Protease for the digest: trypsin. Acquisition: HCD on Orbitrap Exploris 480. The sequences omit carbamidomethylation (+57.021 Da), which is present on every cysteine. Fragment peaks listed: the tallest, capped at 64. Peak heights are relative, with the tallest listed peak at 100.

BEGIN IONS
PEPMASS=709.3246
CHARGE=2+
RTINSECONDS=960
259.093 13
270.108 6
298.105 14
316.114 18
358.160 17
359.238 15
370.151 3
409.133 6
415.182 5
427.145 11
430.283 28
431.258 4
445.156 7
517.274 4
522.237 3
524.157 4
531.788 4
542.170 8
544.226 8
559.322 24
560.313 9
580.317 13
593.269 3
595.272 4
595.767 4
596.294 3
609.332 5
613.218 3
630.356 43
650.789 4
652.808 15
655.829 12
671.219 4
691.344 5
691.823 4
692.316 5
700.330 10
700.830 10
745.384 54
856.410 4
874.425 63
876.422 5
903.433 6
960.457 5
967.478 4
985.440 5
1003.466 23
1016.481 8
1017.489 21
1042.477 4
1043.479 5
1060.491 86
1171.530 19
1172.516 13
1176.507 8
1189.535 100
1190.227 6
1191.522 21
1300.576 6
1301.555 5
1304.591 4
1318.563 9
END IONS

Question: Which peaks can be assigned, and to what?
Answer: internal EE (259.093) | internal EEG-H2O (298.105) | internal EEG (316.114) | b(3) (358.160) | y(3) (359.238) | b(4) (415.182) | y(4) (430.283) | internal EEGE (445.156) | y(10)-NH3++ (522.237) | b(5) (544.226) | y(5) (559.322) | y(11)++ (595.272) | y(6) (630.356) | y(12)-H2O++ (650.789) | parent-H2O++ (700.330) | parent-H2O++ isotope (700.830) | y(7) (745.384) | y(8)-H2O (856.410) | y(8) (874.425) | y(9) (1003.466) | y(10)-H2O (1042.477) | y(10)-H2O isotope (1043.479) | y(10) (1060.491) | y(11)-H2O (1171.530) | y(11) (1189.535) | y(12)-H2O (1300.576) | y(12)-NH3 (1301.555) | y(12) (1318.563)

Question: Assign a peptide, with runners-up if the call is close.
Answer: VEEGEEDAEALAR (prob. 99%)

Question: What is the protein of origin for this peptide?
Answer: 8-oxo-dGTP diphosphatase (MXAN_4335, Q1D4B4), residues 42 to 54.

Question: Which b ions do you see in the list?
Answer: b3, b4 and b5.